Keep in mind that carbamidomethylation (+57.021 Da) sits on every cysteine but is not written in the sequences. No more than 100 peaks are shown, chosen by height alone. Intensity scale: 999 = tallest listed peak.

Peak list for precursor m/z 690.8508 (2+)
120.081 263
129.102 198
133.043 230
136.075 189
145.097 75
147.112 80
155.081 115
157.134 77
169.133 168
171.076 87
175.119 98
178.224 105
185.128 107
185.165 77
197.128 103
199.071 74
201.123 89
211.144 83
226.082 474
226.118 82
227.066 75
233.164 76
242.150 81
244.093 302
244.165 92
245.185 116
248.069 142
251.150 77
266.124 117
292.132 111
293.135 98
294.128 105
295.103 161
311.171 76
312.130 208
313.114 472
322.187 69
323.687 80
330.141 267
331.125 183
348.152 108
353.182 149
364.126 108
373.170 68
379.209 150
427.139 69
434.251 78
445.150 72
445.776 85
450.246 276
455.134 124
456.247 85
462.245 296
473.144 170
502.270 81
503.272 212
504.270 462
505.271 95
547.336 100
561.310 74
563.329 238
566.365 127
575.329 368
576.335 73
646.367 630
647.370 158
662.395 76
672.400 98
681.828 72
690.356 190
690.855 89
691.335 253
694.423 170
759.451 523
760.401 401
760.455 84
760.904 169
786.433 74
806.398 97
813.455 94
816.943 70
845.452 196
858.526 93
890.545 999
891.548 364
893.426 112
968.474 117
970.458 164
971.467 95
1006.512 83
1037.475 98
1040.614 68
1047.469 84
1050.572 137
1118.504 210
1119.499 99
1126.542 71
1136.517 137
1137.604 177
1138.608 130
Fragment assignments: 245.185 [y(2) +IL], 566.365 [y(5) +HIA], 694.423 [y(7) +GA], 890.545 [y(9) +PV], 445.776 [y(9)++], 1050.572 [y(10) +C], 1137.604 [y(11) +S], 244.093 [b(2) +EN], 331.125 [b(3) +S], 1136.517 [b(11)], 226.082 [b(2)-H2O], 227.066 [b(2)-NH3], 313.114 [b(3)-H2O], 473.144 [b(4)-H2O], 1047.469 [b(10)-H2O], 1118.504 [b(11)-H2O], 690.855 [prec++], 266.124 [int. GAH], 322.187 [int. AHI], 379.209 [int. GAHI], 462.245 [int. PVGAH], 575.329 [int. PVGAHI], 133.043 [Imm-C(cam)], 576.335 [int. PVGAHI M+1], 891.548 [y(9) M+1], 1119.499 [b(11)-H2O M+1], 1138.608 [y(11) M+1]
First choice: ENSCPVGAHIAIL
ID confidence: 99%
Theoretical neutral mass: 1379.6867 Da
Mass error: +0.2 ppm
Bonds covered: 6 of 12
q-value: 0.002
Source protein: Collagen alpha-6(VI) chain (COL6A6, A6NMZ7)
Organism: Homo sapiens
Precursor neutral mass: 1379.687 Da
Termini: one end was not made by the enzyme
Order taken from the database: E1-N2, P5-V6, G7-A8, H9-A11

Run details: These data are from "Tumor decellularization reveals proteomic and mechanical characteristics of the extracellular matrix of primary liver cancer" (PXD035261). The sample under study is from Homo sapiens. Proteolysis was carried out with trypsin. Acquisition: HCD on Orbitrap Fusion Lumos.